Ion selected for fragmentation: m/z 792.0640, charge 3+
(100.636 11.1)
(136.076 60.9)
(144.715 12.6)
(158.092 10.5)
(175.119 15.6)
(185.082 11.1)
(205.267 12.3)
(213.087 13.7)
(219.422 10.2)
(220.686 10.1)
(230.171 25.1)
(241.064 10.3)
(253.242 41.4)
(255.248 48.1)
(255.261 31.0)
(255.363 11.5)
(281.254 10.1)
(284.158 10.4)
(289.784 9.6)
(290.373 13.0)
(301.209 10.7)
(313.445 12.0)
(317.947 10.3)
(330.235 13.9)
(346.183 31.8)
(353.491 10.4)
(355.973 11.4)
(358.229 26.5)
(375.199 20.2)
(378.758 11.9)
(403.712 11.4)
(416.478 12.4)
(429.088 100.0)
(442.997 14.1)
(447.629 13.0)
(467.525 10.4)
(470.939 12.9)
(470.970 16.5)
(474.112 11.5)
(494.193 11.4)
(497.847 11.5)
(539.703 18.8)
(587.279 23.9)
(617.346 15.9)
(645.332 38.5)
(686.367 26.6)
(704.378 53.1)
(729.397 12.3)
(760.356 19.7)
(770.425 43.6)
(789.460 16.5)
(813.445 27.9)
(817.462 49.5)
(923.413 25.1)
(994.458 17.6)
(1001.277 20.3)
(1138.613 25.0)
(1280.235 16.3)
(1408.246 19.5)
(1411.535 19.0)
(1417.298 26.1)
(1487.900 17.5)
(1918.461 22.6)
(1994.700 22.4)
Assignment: (+229.16)-ATQSSLYETGIAYN(+0.98)AIDGNR
Chance of being right: 99%
Share of listed intensity explained: 28% | Bond coverage: 9 of 19 | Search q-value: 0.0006 | From protein: Si:ch211-215k15.4 (A0A3Q2DAQ4) | Position in protein: 182-201 | Observed mass: 2373.170 Da | Order not shown by the fragments: T2-S4, Y7-I11, A12-Y13, A15-D17, G18-N19
Fragment assignments:
Y immonium: 136.076
y1-NH3: 158.092
y1: 175.119
whole tag: 230.171
b1: 301.209
y3: 346.183
b4: 617.346
y6: 645.332
b5-H2O: 686.367
b5: 704.378
y7: 760.356
b6: 817.462
y9: 994.458

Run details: The sample material stems from Cyprinodon variegatus. The sample: run type: fraction series; material: liver; sex: male; TMT mix: 5 ethinyl estradiol 100 ng/L pools and 5 solvent control (DMSO) pools; time: 7 days exposure. Digestion was done with trypsin. Acquired on LTQ Orbitrap Elite.